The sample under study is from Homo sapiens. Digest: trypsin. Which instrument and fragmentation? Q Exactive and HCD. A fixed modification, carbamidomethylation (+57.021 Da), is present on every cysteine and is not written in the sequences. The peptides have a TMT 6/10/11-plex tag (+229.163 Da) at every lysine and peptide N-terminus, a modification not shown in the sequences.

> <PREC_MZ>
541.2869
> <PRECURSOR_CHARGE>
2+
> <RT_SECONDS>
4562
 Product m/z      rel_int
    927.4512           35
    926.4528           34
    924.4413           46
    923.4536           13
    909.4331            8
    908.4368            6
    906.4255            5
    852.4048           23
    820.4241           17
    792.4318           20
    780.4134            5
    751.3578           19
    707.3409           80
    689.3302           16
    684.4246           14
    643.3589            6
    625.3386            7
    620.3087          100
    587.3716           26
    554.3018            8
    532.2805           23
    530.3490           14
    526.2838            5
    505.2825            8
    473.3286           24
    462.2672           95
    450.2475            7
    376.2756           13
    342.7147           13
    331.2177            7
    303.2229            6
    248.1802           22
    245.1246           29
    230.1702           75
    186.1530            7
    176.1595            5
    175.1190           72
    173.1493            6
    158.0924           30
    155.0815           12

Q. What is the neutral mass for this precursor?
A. Result 1080.559 Da; calc: (m/z − 1.00728) × 2.

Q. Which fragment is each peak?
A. 158.0924 is y1-NH3; 175.1190 is y1; 230.1702 is cleaved tag; 245.1246 is y2-NH3; 303.2229 is a1; 331.2177 is b1; 462.2672 is y4; 505.2825 is b3; 532.2805 is precursor-H2O²⁺; 620.3087 is b4; 689.3302 is b5-H2O; 707.3409 is b5; 751.3578 is y7; 792.4318 is a6; 820.4241 is b6

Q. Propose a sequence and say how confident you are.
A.
1) TSSDSISR [very strong]

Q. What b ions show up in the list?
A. b1, b3, b4, b5 and b6.